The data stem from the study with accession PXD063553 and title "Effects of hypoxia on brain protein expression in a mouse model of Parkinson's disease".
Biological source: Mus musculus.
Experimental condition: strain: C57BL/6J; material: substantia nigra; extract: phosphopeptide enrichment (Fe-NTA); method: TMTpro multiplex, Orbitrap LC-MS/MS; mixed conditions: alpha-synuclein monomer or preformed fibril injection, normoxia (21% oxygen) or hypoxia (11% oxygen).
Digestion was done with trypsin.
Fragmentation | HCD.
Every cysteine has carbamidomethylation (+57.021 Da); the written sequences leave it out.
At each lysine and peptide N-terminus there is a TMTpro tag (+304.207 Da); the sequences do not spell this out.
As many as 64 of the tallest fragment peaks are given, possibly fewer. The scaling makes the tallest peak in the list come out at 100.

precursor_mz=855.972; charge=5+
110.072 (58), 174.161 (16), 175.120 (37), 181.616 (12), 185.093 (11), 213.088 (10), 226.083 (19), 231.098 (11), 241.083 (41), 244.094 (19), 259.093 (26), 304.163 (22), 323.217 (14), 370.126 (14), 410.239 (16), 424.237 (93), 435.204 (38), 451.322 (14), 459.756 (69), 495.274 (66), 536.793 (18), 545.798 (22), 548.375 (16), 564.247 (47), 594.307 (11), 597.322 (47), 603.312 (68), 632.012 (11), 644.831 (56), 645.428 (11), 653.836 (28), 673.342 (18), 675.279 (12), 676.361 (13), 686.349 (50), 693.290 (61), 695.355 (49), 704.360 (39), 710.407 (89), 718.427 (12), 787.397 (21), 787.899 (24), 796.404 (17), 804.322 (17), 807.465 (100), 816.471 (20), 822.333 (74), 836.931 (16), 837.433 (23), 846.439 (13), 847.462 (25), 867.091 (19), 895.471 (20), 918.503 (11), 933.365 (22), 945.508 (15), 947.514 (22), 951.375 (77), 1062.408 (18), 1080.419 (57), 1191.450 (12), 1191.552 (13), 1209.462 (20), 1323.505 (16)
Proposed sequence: YELHAATDTTPS(ph)VVVHVCESDQENEEEEEEMER
Confidence: 0.30
Other candidates: YELHAATDTTPSVVVHVCES(ph)DQENEEEEEEMER, 0.30; YELHAATDTT(ph)PSVVVHVCESDQENEEEEEEMER, 0.25; YELHAATDT(ph)TPSVVVHVCESDQENEEEEEEMER, 0.05
The site of the modification is ambiguous.
Protein's organism: Mus musculus
Fragment annotation, assuming the first:
- y1, 175.120
- y2, 304.163
- y3, 435.204
- y4, 564.247
- y5, 693.290
- y6, 822.333
- y7, 951.375
- y8, 1080.419
- y9, 1209.462
- y10, 1323.505
- b2, 597.322
- b3, 710.407
- b4, 847.462
- b4^2, 424.237
- b5, 918.503
- b5^2, 459.756
- b6^2, 495.274
- b7^2, 545.798
- b8^2, 603.312
- b9^2, 653.836
- b10^2, 704.360
- y5-H2O, 675.279
- y6-H2O, 804.322
- y7-H2O, 933.365
- y8-H2O, 1062.408
- y9-H2O, 1191.450
- b7-H2O^2, 536.793
- b8-H2O^2, 594.307
- b9-H2O^2, 644.831
- b10-H2O^2, 695.355
- b12-H3PO4^2, 787.397
- b13-H3PO4^2, 836.931
- internal EE-CO, 231.098
- internal EE-H2O, 241.083
- internal DQ, 244.094
- internal EE, 259.093
- imm H, 110.072
- b12-H3PO4^2 iso1, 787.899
- b13-H3PO4^2 iso1, 837.433